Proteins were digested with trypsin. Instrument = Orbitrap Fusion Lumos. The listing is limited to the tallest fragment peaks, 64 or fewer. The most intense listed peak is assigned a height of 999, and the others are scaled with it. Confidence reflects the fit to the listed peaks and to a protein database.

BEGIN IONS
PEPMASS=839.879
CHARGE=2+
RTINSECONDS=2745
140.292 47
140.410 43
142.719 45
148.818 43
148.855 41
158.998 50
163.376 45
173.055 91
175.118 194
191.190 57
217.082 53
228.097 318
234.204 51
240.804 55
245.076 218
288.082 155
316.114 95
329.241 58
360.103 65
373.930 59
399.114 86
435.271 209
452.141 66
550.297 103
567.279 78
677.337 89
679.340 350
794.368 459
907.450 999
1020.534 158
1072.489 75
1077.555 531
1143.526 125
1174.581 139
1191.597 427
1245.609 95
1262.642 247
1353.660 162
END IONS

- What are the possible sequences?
  - GDDEANGIIDEDFLR - 99%

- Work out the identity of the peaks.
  {"173.055": "b2", "175.118": "y1", "217.082": "internal DE-CO", "245.076": "internal DE", "288.082": "b3", "316.114": "internal DEA", "360.103": "internal DDE", "399.114": "b4-H2O", "435.271": "y3", "550.297": "y4", "679.340": "y5", "794.368": "y6", "907.450": "y7", "1020.534": "y8", "1077.555": "y9", "1174.581": "y10-NH3", "1191.597": "y10", "1245.609": "y11-NH3", "1262.642": "y11"}

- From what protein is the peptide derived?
  Lysine--tRNA ligase (lysS, A5FIL3), residues 442 to 456.